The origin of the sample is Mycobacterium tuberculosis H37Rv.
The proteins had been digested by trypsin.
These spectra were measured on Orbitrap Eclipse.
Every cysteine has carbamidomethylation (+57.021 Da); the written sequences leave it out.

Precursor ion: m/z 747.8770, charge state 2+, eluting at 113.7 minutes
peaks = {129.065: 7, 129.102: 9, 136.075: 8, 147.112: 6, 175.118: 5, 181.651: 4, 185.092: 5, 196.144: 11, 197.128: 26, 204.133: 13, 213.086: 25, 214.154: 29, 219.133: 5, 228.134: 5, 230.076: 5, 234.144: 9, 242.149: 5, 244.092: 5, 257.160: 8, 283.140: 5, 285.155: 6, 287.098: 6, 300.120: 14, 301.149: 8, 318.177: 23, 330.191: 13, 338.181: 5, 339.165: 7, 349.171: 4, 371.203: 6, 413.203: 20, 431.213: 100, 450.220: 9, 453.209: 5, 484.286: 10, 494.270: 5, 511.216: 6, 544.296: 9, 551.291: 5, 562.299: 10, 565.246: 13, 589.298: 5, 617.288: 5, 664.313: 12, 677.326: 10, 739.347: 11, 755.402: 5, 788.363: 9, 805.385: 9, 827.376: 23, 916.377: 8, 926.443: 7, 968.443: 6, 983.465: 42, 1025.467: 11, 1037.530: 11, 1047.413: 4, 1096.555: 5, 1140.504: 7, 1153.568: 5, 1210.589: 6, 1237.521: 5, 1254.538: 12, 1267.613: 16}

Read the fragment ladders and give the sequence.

The precursor's neutral mass is 1493.739 Da, given m/z 747.8770 and charge 2+.

y series read C-terminus first; origin at water plus a proton (19.018):
y1 147.112: +128.094 = K
y2 234.144: +87.032 = S
y3 349.171: +115.027 = D
y4 450.220: +101.049 = T
y5 565.246: +115.026 = D
y6 664.313: +99.067 = V
y7 827.376: +163.063 = Y
y8 926.443: +99.067 = V
y9 983.465: +57.022 = G
y10 1096.555: +113.090 = L/I
y11 1153.568: +57.013 = G
y12 1210.589: +57.021 = G
y13 1267.613: +57.024 = G
What is left from the last y ion to MH+: 227.13 = a gap consistent with A + R, or L/I + N, or Q + V

b ladder as read from the N-terminus, with a proton (1.007) as the base:
b? 129.065: +128.058 = a gap consistent with Q, or A + G
b? 228.134: +99.069 = V
b? 285.155: +57.021 = G

What the steps support is {128.058}VGGGLGVYVDTDSK; they leave the rest open. Any L could be I.

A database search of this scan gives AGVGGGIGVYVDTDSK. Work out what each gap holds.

- AG: calculated 128.059, observed 128.058
Peptide mass: 1493.736 Da (calculated).

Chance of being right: 0.99
Fragment annotation: 129.065 [b2], 129.102 [y1-18], 136.075 [immonium Y], 147.112 [y1], 228.134 [b3], 234.144 [y2], 257.160 [a4], 285.155 [b4], 349.171 [y3], 450.220 [y4], 494.270 [b7-18], 551.291 [b8-18], 565.246 [y5], 664.313 [y6], 827.376 [y7], 926.443 [y8], 983.465 [y9], 1096.555 [y10], 1153.568 [y11], 1210.589 [y12], 1267.613 [y13]